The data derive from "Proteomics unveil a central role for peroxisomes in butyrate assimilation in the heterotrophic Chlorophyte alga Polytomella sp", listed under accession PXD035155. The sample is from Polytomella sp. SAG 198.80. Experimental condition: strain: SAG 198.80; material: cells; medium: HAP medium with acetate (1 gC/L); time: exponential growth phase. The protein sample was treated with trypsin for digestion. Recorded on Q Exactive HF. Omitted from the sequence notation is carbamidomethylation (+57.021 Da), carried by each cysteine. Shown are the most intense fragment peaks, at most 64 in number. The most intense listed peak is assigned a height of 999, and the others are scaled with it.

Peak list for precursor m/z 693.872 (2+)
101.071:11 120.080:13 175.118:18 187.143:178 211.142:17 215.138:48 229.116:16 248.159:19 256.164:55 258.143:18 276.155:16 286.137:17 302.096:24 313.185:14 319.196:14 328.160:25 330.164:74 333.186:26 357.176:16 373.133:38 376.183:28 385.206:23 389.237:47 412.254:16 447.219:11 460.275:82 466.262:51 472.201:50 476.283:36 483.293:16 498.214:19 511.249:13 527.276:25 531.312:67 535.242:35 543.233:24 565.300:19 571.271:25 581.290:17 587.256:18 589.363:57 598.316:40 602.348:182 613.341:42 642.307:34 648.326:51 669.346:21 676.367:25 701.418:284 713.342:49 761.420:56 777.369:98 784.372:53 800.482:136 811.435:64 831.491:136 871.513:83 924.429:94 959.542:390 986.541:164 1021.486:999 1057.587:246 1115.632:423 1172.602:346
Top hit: TLDADAVVAAALEK, probability 0.99
Elemental formula: C60H103N15O22
Explained intensity: 41%
Cleavages seen: 11 of 13
Source protein: Glycine cleavage system P-protein N-terminal domain-containing protein (PPAR00522_LOCUS19934, A0A7S0VS26)
Residues: 515-528
Order not shown by the fragments: T1-L2, E13-K14
Peak identities: {"1172.602": "y(12)", "701.418": "y(7)", "1057.587": "y(11)", "602.348": "y(6)", "187.143": "a(2)", "986.541": "y(10)", "800.482": "y(8)", "871.513": "y(9)", "460.275": "y(4)", "330.164": "b(3)", "531.312": "y(5)", "256.164": "int AAL", "215.138": "b(2)", "389.237": "y(3)", "373.133": "int DADA", "302.096": "int DAD", "385.206": "int DAVV", "498.214": "b(5)-H2O", "587.256": "b(6)", "258.143": "y(2)-H2O", "286.137": "int DAV", "276.155": "y(2)", "357.176": "int ADAV", "313.185": "int VAAA"}